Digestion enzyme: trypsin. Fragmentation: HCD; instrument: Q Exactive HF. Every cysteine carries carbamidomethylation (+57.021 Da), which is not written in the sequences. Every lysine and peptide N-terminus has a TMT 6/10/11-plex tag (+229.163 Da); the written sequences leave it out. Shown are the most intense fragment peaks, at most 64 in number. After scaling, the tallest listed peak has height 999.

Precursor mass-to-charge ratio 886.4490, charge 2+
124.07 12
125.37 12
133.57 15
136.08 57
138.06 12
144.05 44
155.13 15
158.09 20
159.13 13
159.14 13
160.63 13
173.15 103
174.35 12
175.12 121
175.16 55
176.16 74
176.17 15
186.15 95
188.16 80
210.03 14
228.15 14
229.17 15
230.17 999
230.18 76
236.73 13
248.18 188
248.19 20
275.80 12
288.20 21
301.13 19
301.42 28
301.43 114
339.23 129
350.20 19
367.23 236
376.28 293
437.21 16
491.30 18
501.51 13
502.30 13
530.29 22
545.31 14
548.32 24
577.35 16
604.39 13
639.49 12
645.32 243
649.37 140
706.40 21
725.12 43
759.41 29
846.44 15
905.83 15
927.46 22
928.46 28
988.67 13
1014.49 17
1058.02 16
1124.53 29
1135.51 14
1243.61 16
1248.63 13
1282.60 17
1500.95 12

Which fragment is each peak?
136.08 -> Imm-Y | 230.17 -> tag ion | 339.23 -> a1 | 367.23 -> b1 | 376.28 -> y1 | 491.30 -> y2 | 502.30 -> a2 | 530.29 -> b2 | 548.32 -> y3 | 645.32 -> b3 | 649.37 -> y4 | 927.46 -> y6 | 1014.49 -> y7

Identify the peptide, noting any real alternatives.
  HYDLSYDTGDK	99%